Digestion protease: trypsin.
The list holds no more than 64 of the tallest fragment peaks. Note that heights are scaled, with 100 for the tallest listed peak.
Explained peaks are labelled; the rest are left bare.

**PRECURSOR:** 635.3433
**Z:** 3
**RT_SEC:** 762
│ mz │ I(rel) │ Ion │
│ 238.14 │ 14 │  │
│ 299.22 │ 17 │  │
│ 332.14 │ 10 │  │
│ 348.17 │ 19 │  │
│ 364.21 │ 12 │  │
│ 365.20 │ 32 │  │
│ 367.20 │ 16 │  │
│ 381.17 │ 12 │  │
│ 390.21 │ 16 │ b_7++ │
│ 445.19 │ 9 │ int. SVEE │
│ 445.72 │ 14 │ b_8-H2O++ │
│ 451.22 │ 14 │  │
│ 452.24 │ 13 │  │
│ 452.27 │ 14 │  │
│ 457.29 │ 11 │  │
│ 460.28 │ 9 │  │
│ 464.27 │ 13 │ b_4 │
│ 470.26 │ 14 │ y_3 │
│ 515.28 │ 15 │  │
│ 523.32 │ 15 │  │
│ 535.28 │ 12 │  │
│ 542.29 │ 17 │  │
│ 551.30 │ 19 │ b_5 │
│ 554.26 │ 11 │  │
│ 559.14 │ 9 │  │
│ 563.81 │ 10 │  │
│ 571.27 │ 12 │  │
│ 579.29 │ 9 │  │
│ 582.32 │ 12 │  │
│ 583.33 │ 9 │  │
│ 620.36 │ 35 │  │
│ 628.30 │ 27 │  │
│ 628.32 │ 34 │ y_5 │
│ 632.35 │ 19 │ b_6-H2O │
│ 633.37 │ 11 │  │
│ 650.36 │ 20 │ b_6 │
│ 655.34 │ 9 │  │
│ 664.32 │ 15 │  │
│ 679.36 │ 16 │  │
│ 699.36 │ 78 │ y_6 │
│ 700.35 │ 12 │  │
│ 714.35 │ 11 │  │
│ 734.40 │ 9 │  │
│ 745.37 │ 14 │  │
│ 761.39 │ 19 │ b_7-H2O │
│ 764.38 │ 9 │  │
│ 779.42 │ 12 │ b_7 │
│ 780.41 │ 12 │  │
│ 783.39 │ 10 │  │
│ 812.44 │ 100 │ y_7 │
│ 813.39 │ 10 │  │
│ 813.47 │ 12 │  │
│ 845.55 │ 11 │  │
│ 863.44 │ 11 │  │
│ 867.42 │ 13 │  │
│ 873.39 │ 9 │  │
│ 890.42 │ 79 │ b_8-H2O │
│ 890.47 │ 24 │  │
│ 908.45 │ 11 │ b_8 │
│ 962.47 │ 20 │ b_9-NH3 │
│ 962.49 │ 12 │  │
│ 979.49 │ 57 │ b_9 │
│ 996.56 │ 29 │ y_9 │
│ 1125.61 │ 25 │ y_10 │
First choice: QHVVSVEEALLATGHWK
Assignment confidence: 99%
PTMs: none | Molecular formula: C86H134N24O25 | Error: +6.8 ppm | Explained intensity: 49% | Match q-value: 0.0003 | Measured neutral mass: 1903.008 Da